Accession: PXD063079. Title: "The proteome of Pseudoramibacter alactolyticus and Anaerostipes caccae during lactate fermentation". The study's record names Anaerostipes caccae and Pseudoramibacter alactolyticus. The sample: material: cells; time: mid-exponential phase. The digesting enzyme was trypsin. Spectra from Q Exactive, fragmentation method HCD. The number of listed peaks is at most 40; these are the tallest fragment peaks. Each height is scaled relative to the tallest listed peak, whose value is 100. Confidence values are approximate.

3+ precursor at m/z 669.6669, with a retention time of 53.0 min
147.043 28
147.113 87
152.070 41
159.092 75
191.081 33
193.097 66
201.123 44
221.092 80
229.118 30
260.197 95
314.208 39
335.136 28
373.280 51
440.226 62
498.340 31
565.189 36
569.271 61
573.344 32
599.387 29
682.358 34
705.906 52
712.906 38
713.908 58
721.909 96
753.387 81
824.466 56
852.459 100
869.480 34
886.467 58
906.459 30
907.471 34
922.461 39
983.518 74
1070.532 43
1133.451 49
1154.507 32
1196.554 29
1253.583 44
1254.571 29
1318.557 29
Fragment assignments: 147.113 y1 +K, 260.197 y2 +L, 373.280 y3 +L, 721.909 y12²⁺, 922.461 y16²⁺, 221.092 b2 +YG, 335.136 b3 +N, 565.189 b5 +DD, 1133.451 b10, 573.344 y4-H2O, 712.906 y12-H2O²⁺, 193.097 a2, 440.226 internal DPRA, 569.271 internal PRADE, 159.092 imm W
Call: YGNDDPRADEIAVW[+31.9898]LLK (0.85)
PTMs: dioxidation on W14
Formula: C89H135N23O30
Theoretical neutral mass: 2005.9745 Da
Intensity explained: 45%
Bond coverage: 8 of 16
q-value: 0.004
Taxon: Pseudoramibacter alactolyticus
Observed mass: 2005.979 Da